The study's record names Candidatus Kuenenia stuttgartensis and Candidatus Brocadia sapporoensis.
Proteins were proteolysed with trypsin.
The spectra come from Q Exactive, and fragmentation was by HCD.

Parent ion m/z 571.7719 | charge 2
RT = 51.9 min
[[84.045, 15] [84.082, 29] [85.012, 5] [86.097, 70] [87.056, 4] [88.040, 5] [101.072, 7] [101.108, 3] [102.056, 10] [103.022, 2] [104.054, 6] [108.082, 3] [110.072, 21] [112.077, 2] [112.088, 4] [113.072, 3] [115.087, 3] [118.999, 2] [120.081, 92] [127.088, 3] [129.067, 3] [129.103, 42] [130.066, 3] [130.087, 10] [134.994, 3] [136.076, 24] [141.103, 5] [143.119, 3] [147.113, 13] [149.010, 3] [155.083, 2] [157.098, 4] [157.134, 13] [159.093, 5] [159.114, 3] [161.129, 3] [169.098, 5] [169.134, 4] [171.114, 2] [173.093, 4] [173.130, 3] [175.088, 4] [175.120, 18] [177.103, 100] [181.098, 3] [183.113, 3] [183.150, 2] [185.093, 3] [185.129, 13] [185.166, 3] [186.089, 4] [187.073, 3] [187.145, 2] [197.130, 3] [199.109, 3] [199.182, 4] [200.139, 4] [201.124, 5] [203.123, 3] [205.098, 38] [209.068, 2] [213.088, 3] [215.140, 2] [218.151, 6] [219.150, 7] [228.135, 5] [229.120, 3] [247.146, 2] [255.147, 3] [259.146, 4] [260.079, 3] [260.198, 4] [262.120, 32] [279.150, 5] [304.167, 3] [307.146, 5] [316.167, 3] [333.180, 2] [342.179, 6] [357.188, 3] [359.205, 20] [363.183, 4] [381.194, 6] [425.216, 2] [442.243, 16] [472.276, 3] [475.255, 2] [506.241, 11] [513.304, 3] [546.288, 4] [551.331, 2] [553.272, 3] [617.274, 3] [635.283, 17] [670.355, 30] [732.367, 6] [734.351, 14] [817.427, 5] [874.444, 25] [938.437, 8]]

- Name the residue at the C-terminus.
  R, arginine.

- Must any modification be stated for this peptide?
  The answer is yes: oxidation on M7.

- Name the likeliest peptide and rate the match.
  GFGFVEM(+15.99)PSR
How sure: confident

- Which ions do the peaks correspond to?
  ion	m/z
imm. E-H2O	84.045
imm. E	102.056
imm. M	104.054
imm. R-NH3	112.088
imm. F	120.081
y1	175.120
a2	177.103
b2	205.098
b3	262.120
internal-GFV	304.167
y3-NH3	342.179
y3	359.205
y4-CH4SO	442.243
y4	506.241
y5-H2O	617.274
y5	635.283
y6-CH4SO	670.355
y6	734.351
y7-CH4SO	817.427
y8-CH4SO	874.444
y8	938.437

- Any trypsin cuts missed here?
  Missed cleavages: none.

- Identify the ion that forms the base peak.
  Ion a2 is the peak at m/z 177.103: the first 2 residues (GF), charge 1+, minus CO.

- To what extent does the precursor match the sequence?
  m/z calculated: 571.7686. Resulting error: +5.8 ppm.

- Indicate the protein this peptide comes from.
  RNA binding protein (rdb1, Q1PYP7, Kuenenia stuttgartiensis), residues 43 to 52.